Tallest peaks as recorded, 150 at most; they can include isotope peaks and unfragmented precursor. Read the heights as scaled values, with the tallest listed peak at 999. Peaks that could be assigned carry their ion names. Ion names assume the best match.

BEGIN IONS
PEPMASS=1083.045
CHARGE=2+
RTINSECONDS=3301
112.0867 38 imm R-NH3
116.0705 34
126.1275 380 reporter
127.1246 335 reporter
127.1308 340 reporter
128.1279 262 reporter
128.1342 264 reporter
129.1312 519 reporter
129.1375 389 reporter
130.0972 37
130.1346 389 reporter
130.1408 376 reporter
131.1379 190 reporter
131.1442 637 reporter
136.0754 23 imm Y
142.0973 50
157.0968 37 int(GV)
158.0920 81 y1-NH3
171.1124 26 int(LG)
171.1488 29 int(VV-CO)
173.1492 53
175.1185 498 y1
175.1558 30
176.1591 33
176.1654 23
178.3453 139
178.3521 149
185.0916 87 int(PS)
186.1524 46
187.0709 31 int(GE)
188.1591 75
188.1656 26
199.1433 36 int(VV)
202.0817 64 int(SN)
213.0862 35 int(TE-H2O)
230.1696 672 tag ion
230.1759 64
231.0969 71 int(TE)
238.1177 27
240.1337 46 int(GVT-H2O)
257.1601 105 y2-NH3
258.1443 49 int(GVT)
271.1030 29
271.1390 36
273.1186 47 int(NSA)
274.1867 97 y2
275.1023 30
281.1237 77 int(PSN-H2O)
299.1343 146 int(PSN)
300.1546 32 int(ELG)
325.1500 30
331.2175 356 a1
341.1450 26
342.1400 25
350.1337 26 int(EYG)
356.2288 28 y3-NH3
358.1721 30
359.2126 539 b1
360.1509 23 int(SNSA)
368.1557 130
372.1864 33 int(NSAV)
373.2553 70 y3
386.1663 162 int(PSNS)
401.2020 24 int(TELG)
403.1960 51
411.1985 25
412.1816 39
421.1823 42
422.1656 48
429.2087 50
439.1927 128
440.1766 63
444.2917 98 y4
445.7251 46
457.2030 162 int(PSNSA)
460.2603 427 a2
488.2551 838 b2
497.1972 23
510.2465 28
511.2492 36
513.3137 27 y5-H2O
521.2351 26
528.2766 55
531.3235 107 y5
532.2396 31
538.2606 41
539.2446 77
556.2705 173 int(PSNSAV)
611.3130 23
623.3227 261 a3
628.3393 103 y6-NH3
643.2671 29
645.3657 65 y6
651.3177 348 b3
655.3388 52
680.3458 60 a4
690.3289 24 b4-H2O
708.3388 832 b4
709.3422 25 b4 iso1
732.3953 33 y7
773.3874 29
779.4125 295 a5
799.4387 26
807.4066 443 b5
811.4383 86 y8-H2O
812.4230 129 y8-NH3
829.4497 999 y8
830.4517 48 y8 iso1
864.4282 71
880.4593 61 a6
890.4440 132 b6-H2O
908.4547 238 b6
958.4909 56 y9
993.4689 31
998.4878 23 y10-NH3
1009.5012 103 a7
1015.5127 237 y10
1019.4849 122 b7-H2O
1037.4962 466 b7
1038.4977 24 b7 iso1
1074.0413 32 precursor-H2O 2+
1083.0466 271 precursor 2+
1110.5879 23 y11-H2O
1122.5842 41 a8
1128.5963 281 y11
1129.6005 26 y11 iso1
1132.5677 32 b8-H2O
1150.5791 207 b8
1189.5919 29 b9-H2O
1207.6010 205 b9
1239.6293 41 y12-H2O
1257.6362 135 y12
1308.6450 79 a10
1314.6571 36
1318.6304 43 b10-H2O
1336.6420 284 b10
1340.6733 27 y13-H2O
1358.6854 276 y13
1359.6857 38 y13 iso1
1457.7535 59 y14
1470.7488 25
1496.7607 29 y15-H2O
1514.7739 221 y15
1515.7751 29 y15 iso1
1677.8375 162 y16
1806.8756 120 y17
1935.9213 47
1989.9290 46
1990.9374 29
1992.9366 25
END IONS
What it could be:
1. (tmt)-EEYGVTELGEPSNSAVVR	99%
Modified residues: a TMT 6/10/11-plex tag on the N-terminus
Elemental formula: C90[13C]4H150N23[15N]O34
Theoretical neutral mass: 2164.0851 Da
Share of listed intensity explained: 88%
Cleavages seen: 17 of 17
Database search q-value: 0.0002
Observed mass: 2164.075 Da

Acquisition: The study's record names Homo sapiens and Mus musculus. Recorded for this sample: material: patient-derived xenograft tumor; clinical group: ER-positive breast cancer; fraction: 05. Enzyme: trypsin. Instrument = LTQ Orbitrap; fragmentation = HCD.